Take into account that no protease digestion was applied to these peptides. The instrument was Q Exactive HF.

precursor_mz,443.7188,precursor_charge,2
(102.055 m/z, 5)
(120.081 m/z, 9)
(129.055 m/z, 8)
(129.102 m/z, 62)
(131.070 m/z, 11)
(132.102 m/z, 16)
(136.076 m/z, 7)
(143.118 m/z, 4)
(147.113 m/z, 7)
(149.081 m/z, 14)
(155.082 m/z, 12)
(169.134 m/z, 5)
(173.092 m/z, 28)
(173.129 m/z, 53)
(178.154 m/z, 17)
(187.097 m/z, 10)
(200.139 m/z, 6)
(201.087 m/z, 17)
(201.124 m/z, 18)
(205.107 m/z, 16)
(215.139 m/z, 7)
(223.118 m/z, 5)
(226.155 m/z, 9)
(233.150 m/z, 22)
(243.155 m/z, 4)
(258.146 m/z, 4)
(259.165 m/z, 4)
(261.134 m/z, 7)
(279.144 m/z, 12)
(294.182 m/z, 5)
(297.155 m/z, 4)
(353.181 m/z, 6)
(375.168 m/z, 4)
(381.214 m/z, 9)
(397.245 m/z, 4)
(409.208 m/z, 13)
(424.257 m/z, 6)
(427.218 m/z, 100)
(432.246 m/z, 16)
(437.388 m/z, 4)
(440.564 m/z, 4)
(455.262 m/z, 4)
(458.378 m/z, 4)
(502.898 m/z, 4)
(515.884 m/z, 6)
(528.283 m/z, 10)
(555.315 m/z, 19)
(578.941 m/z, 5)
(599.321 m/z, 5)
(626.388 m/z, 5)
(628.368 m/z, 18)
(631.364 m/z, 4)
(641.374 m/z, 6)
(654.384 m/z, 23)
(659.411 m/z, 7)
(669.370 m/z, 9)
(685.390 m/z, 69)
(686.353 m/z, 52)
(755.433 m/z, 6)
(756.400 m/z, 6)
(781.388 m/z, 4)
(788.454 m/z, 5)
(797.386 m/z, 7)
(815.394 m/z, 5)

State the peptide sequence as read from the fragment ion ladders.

Since the precursor at m/z 443.7188 has charge 2+, its neutral mass is 885.423 Da.

Stepping through the y ions from the C-terminus, beginning from water plus a proton (19.018):
y1 147.113: +128.095 = K
y2 294.182: +147.069 = F
y3 381.214: +87.032 = S
y4 528.283: +147.069 = F
y5 599.321: +71.038 = A
y6 686.353: +87.032 = S
y7 815.394: +129.041 = E
Delta mass, final y ion to intact peptide (MH+): 71.04 = A

matched_peptide = AESAFSFK; calculated_mass = 885.423 Da.

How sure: 99%
Peak labels: 147.113 = y1, 294.182 = y2, 381.214 = y3, 528.283 = y4, 599.321 = y5, 686.353 = y6, 815.394 = y7, 201.087 = b2, 129.102 = y1-H2O, 797.386 = y7-H2O, 173.092 = a2, 102.055 = imm. E, 120.081 = imm. F